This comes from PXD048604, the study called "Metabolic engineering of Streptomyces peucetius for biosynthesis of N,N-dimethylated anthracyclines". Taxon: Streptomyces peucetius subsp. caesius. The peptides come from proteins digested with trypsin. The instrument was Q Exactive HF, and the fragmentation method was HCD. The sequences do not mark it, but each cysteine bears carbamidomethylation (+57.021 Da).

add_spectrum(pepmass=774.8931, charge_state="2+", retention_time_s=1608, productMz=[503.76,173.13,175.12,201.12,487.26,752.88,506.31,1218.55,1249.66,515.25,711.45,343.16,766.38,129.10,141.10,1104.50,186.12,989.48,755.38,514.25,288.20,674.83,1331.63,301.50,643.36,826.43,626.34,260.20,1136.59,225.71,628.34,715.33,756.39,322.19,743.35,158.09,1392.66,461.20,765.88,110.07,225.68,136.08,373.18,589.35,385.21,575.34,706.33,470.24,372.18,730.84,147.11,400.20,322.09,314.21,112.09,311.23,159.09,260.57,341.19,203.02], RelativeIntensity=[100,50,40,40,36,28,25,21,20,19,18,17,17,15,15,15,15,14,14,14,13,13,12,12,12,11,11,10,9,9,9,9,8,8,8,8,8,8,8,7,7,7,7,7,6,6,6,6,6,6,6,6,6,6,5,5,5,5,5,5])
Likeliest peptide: TVINDYAERPNTR
How sure: high
PTMs: none
Elemental formula: C65H105N21O23
Precursor mass error: +1.6 ppm
Matched intensity: 52%
Cleavages seen: 6 of 12
Order not fixed by the main ion series: T1-V2, N4-D5, Y6-E8, P10-T12
Assignments:
  175.12 y1
  487.26 y4
  643.36 y5
  503.76 y8^2
  674.83 y11^2
  201.12 b2
  314.21 b3
  158.09 y1-NH3
  470.24 y4-NH3
  626.34 y5-NH3
  755.38 y6-NH3
  989.48 y8-NH3
  1218.55 y10-NH3
  1331.63 y11-NH3
  173.13 a2
  765.88 p-H2O^2
  766.38 p-NH3^2
  343.16 IND internal
  112.09 Imm-R-NH3
  136.08 Imm-Y